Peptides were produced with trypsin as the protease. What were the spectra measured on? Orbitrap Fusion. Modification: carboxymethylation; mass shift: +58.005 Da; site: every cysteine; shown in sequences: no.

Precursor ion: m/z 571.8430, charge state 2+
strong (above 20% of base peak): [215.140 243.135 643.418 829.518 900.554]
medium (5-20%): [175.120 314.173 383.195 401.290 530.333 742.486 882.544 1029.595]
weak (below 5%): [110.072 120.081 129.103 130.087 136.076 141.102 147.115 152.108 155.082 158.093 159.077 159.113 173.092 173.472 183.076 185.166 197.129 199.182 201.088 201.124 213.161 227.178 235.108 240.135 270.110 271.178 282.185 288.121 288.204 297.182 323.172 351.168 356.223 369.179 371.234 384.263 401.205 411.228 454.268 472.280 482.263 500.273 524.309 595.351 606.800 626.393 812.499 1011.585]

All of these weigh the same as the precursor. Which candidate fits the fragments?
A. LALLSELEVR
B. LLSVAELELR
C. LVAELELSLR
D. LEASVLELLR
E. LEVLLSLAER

Best fit: D

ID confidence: 99%
Assigned peaks:
900.554	y_8+
215.140	a_2+
243.135	b_2+
643.418	y_5+
829.518	y_7+
742.486	y_6+
1029.595	y_9+
530.333	y_4+
175.120	y_1+
401.290	y_3+
314.173	b_3+
882.544	y_8-H2O+
383.195	b_4-H2O+
1011.585	y_9-H2O+
288.204	y_2+
482.263	b_5-H2O+
401.205	b_4+
500.273	b_5+
199.182	internal LL-CO
270.110	internal EAS-H2O
384.263	y_3-NH3+
812.499	y_7-NH3+
271.178	y_2-NH3+
201.088	internal EA
183.076	internal EA-H2O
159.077	internal AS
595.351	b_6-H2O+
213.161	internal VL
185.166	internal VL-CO
227.178	internal LL
288.121	internal EAS
472.280	a_5+
173.092	internal EA-CO
626.393	y_5-NH3+
158.093	y_1-NH3+